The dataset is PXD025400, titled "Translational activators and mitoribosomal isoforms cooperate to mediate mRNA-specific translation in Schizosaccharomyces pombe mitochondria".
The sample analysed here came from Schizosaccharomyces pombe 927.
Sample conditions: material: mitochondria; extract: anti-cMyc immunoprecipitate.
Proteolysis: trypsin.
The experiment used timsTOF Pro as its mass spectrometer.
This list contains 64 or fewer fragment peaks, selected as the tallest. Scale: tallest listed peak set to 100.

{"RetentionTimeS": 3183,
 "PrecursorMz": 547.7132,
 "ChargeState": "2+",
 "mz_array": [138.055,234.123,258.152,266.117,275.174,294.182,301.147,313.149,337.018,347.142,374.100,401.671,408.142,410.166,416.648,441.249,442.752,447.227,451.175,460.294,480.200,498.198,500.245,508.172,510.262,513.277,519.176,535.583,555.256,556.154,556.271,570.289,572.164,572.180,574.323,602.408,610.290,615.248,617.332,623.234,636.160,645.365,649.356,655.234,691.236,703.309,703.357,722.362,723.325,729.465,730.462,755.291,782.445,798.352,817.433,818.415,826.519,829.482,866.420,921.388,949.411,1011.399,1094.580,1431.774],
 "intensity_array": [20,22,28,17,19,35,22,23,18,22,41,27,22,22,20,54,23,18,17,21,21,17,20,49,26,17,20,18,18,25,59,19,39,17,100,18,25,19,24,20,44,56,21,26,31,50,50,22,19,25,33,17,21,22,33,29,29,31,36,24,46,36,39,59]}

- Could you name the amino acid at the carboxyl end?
  K, that is, lysine.

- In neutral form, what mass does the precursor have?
  The calculation (m/z − 1.00728) × 2 returns 1093.412 Da.

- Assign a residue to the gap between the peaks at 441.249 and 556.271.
  Spacing 115.022 -> aspartate (D), residue mass 115.027.

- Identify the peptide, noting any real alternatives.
  EDM[Oxidation]M[Oxidation]DFFK
ID confidence: 99%

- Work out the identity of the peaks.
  [(556.271, "y_4"), (441.249, "y_3"), (703.309, "y_5"), (636.160, "b_5-H2O"), (374.100, "b_3-H2O"), (294.182, "y_2")]